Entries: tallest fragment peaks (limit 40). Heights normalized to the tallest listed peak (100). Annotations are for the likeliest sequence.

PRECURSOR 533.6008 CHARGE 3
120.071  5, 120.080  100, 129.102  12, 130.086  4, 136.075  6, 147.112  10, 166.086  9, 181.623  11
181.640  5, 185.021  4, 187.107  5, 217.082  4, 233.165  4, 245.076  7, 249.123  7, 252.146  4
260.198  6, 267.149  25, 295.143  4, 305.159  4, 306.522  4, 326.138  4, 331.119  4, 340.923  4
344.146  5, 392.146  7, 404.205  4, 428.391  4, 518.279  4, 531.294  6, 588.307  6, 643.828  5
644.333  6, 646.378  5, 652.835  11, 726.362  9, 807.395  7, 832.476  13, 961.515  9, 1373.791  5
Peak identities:
* 147.112 = y1+
* 260.198 = y2+
* 518.279 = y4+
* 646.378 = y5+
* 832.476 = y7+
* 961.515 = y8+
* 588.307 = y10++
* 652.835 = y11++
* 726.362 = y12++
* 295.143 = b2+
* 129.102 = y1-H2O+
* 130.086 = y1-NH3+
* 643.828 = y11-H2O++
* 267.149 = a2+
* 187.107 = internal SV
* 217.082 = internal ES
* 245.076 = internal ED
* 344.146 = internal EDV
* 392.146 = internal FED
* 120.080 = imm F
* 644.333 = y11-H2O++ isotope
Top candidate: FFEDVESVKEELK (prob. 99%)
Precursor mass error: -4.4 ppm
Intensity explained: 72%
Cleavages seen: 9 of 12
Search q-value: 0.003
From protein: Syntaxin-121 (SYP121, Q9ZSD4)
Organism: Arabidopsis thaliana
Precursor neutral mass: 1597.781 Da
Order not fixed by the main ion series: D4-V5, S7-V8

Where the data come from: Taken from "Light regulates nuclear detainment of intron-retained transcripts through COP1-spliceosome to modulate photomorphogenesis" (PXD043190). The biological source of the sample is Arabidopsis thaliana. The proteins underwent trypsin digestion. The spectra come from Orbitrap Fusion, and fragmentation was by HCD.